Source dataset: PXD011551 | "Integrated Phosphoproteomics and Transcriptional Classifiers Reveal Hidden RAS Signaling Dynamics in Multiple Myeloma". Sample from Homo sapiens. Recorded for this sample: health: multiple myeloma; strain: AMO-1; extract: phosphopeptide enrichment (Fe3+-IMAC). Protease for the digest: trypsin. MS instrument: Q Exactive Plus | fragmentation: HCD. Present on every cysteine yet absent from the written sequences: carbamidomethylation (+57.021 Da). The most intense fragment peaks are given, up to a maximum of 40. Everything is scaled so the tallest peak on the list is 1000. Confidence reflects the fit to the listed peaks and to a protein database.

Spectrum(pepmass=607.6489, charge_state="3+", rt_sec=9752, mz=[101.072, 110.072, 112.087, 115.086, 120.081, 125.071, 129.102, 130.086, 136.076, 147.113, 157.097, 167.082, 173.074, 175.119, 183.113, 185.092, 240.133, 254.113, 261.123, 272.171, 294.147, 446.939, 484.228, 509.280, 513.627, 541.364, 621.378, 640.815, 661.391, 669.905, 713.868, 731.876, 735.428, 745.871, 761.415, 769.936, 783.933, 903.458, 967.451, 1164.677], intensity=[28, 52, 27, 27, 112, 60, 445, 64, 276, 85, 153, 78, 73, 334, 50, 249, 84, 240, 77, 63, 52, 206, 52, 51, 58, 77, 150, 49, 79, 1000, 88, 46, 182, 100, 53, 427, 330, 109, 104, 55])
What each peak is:
* 175.12 = y1 +R
* 541.36 = y9^2
* 621.38 = y10^2 +C
* 669.91 = y11^2 +P
* 735.43 = y12^2 +M
* 185.09 = b2 +SP
* 661.39 = y11-NH3^2
* 769.94 = y13-H3PO4^2
* 167.08 = b2-H2O
* 254.11 = b3-H3PO4
* 157.10 = a2
* 112.09 = imm(R-NH3)
Proposed sequence: SPS(ph)MPCSVIRPILKR
Confidence: very likely
PTMs: phosphorylation on S3; Precursor mass error: +2.6 ppm; Explained intensity: 51%; Protein match: M-phase inducer phosphatase 2 (CDC25B, P30305); Protein positions: 321-335; Taxon: Homo sapiens; Stretches of unproven order: S1-P2, S7-K14